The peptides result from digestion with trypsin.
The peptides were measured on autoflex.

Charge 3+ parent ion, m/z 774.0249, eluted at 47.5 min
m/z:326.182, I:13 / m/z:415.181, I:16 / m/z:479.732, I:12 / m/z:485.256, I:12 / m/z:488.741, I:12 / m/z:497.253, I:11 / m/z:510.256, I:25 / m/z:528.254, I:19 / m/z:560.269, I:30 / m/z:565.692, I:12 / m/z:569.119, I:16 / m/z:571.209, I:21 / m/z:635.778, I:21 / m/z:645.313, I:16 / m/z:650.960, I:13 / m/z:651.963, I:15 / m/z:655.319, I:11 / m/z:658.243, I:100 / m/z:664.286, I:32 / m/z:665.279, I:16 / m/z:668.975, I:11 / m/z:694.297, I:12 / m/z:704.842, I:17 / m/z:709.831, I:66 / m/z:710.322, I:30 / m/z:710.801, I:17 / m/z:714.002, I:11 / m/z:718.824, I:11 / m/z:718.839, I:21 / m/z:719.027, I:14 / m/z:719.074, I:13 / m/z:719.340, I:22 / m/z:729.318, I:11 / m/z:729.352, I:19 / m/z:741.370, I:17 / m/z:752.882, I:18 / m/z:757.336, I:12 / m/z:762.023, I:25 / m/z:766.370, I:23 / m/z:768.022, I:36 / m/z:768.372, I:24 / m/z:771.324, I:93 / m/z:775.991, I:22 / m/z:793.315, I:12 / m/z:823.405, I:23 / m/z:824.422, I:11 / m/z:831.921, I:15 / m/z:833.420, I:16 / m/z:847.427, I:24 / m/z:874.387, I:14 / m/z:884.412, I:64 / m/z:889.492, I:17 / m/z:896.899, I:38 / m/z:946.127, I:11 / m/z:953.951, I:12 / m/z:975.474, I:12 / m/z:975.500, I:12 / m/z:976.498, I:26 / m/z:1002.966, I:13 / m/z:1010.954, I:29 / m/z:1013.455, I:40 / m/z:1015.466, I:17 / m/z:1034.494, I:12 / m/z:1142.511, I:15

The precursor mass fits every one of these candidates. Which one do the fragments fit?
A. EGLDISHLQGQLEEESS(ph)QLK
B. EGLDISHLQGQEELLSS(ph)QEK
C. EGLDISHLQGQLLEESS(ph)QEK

B
Compare the matched b and y ions: 8 for A, 14 for B and 10 for C.

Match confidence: 85%
Lower-ranked matches: EGLDISHLQGQEELLS(ph)SQEK (prob. 10%)
What each peak is under the best match:
m/z 571.209: y4
m/z 658.243: y5 +S
m/z 771.324: y6 +L
m/z 884.412: y7 +L
m/z 1013.455: y8 +E
m/z 1142.511: y9 +E
m/z 635.778: y10 2+ +Q
m/z 664.286: y11 2+ +G
m/z 896.899: y15 2+
m/z 1010.954: y17 2+ +DI
m/z 415.181: b4
m/z 497.253: b9 2+
m/z 718.839: b13 2+
m/z 831.921: b15 2+ +LL
m/z 560.269: y5-H3PO4
m/z 510.256: b5-H2O
m/z 847.427: b8-H2O
m/z 975.500: b9-H2O
m/z 488.741: b9-NH3 2+
m/z 645.313: b12-H2O 2+
m/z 709.831: b13-H2O 2+
m/z 710.322: b13-NH3 2+
m/z 766.370: b14-H2O 2+
m/z 823.405: b15-NH3 2+
m/z 741.370: precursor-H3PO4 3+
m/z 768.022: precursor-H2O 3+
m/z 485.256: internal EELL
m/z 719.340: b13 2+ isotope